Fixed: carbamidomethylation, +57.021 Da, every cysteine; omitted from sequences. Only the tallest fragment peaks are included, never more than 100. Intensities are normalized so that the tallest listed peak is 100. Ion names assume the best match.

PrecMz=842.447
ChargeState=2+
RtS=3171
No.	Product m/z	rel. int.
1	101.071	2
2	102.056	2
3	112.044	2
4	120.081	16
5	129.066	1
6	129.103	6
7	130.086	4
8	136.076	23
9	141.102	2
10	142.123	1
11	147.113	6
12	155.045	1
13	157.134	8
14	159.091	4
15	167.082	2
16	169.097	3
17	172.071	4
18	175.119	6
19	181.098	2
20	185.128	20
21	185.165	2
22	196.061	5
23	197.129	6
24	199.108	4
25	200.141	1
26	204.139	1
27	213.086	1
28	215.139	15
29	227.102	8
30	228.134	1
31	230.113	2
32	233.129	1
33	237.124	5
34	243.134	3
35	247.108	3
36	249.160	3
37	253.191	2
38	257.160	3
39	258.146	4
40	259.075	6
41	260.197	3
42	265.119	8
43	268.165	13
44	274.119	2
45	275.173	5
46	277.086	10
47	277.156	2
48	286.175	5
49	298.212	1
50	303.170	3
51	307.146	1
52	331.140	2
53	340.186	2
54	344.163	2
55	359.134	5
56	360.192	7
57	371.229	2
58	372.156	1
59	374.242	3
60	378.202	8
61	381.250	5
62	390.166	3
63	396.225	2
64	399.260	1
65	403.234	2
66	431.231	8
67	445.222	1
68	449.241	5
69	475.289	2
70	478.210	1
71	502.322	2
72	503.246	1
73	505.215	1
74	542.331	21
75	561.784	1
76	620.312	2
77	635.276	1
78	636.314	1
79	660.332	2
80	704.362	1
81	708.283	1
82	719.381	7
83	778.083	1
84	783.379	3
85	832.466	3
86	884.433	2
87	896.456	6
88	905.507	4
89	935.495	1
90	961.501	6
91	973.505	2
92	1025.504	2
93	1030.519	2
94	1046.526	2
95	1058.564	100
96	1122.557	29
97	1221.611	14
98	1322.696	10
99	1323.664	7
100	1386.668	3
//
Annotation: 175.12 -> y1 +R, 620.31 -> y5, 783.38 -> y6 +Y, 896.46 -> y7 +I, 1025.50 -> y8 +E, 1122.56 -> y9 +P, 561.78 -> y9 2+, 1386.67 -> y11 +TY, 185.13 -> b2 +IA, 298.21 -> b3 +I, 399.26 -> b4 +T, 257.16 -> y2-NH3, 719.38 -> y6-CH4SO, 832.47 -> y7-CH4SO, 961.50 -> y8-CH4SO, 1058.56 -> y9-CH4SO, 381.25 -> b4-H2O, 157.13 -> a2, 268.17 -> int AIT-H2O, 286.18 -> int AIT, 340.19 -> int PEI, 360.19 -> int ITY-H2O, 378.20 -> int ITY, 449.24 -> int AITY, 503.25 -> int YPEI, 101.07 -> imm(Q), 102.06 -> imm(E), 136.08 -> imm(Y)
Best match: IAITYPEIYAM[+15.9949]QVR
Confidence: 0.99
Alternatives: nothing close
Theoretical neutral mass: 1682.8702 Da
Intensity explained: 51%
Backbone bonds with an ion: 9 of 13
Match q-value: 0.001
Residues whose order the peaks leave open: I1-A2, A10-V13
Further peaks fit a co-eluting peptide: EM[+15.9949]IWSNPGYITQVK (2+, m/z 841.42): 147.11 -> y1, 277.09 -> b2, 374.24 -> y3, 390.17 -> b3, 475.29 -> y4, 905.51 -> y8

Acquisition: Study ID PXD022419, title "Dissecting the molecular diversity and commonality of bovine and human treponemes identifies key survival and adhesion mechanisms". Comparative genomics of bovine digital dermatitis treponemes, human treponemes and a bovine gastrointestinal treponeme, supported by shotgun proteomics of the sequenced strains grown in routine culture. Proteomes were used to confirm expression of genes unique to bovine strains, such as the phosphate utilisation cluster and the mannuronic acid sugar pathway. Sample details: organism: Treponema pedis; material: cell pellet. Proteins were subjected to digestion with trypsin. Mass spectrometer: Q Exactive.